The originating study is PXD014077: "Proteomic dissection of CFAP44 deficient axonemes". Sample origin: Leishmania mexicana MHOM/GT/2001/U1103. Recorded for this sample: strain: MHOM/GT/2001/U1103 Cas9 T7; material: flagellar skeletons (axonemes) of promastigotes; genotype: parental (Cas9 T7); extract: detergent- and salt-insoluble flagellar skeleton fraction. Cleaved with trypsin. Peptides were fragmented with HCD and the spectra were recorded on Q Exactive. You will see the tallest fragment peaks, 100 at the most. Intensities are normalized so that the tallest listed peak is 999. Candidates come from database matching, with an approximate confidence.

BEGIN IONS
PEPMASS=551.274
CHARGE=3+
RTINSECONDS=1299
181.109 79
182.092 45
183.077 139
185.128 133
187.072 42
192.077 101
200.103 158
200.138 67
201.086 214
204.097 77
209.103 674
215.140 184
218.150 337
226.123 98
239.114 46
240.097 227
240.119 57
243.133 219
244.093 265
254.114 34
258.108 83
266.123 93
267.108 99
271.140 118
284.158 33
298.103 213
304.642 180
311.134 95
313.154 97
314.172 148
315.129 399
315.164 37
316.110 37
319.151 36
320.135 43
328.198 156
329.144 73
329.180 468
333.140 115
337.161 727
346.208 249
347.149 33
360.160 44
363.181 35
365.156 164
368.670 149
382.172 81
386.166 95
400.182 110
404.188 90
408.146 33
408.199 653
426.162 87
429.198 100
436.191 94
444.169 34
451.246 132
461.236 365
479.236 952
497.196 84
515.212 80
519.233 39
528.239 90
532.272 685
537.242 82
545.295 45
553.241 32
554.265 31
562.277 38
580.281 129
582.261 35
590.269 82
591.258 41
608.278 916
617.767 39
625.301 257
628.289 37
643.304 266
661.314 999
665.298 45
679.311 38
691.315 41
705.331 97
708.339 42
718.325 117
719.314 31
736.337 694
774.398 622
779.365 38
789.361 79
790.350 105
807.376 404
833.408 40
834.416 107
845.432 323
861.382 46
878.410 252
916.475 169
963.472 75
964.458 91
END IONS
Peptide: AHQAAEQAALEADQAK (confident, 99%)
Modified residues: none; Calculated monoisotopic mass: 1650.7962 Da; Bonds covered: 13 of 15; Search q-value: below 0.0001; Neutral mass: 1650.800 Da; Order not shown by the fragments: A1-H2, A15-K16
Ions assigned:
a2	181.109
int AE-H2O	183.077
int AL	185.128
int AD	187.072
int QA	200.103
y2-H2O	200.138
int AE	201.086
b2	209.103
int LE-CO	215.140
y2	218.150
int EQ-H2O	240.097
b5^2+	240.119
int LE	243.133
int DQ	244.093
int EQ	258.108
int HQ	266.123
int QAA	271.140
b6^2+	304.642
int AEQ-H2O	311.134
int ALE	314.172
int ADQ	315.129
b3-H2O	319.151
b3-NH3	320.135
y3-H2O	328.198
int AEQ	329.144
y3-NH3	329.180
b3	337.161
y3	346.208
b7-NH3^2+	360.160
b7^2+	368.670
int ADQA	386.166
int QAAE	400.182
b8^2+	404.188
b4	408.199
int LEAD	429.198
int EADQ	444.169
y4	461.236
b5	479.236
y5	532.272
a6	580.281
b6-H2O	590.269
b6-NH3	591.258
b6	608.278
y6-H2O	643.304
y6	661.314
a7	708.339
b7-H2O	718.325
b7-NH3	719.314
b7	736.337
y7	774.398
b8-H2O	789.361
b8-NH3	790.350
b8	807.376
y8	845.432
b9-NH3	861.382
b9	878.410
y9	916.475